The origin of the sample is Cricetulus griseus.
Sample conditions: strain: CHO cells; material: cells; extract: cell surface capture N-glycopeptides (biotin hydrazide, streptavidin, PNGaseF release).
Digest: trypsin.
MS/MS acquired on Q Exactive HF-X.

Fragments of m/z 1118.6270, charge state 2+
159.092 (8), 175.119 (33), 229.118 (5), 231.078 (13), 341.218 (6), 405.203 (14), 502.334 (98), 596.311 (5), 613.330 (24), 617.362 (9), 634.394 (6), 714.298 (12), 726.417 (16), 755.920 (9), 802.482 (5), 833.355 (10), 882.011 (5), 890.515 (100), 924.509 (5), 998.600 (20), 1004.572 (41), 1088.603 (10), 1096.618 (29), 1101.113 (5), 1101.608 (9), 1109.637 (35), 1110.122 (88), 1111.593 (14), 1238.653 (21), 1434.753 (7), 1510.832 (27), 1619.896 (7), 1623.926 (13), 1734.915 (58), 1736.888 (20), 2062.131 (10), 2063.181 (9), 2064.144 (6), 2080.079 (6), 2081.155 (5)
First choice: VELDRLPTWQPVGKN(deam)LTLR (99%)
Chemical formula: C101H166N28O29
Mass error: +0.8 ppm
Matched intensity: 73%
Protein match: Intercellular adhesion molecule 1 (ICAM1, Q9ERF7)
Protein positions: 115-133
Species: Cricetulus griseus
Order not shown by the fragments: V1-E2, L3-D4, P7-T8, W9-Q10, P11-V12, G13-K14, L16-L18
Interpreted peaks:
159.092 8 immonium W
175.119 33 y1
229.118 5 b2
231.078 13 unassigned
341.218 6 unassigned
405.203 14 unassigned
502.334 98 y4
596.311 5 unassigned
613.330 24 b5
617.362 9 y5
634.394 6 unassigned
714.298 12 unassigned
726.417 16 b6
755.920 9 y13 2+
802.482 5 y7
833.355 10 unassigned
882.011 5 y15-NH3 2+
890.515 100 y15 2+
924.509 5 b8
998.600 20 y9
1004.572 41 y17 2+
1088.603 10 unassigned
1096.618 29 unassigned
1101.113 5 unassigned
1101.608 9 unassigned
1109.637 35 unassigned
1110.122 88 precursor-NH3 2+
1111.593 14 unassigned
1238.653 21 b10
1434.753 7 unassigned
1510.832 27 y13
1619.896 7 b14
1623.926 13 y14
1734.915 58 b15
1736.888 20 unassigned
2062.131 10 b18
2063.181 9 unassigned
2064.144 6 unassigned
2080.079 6 unassigned
2081.155 5 unassigned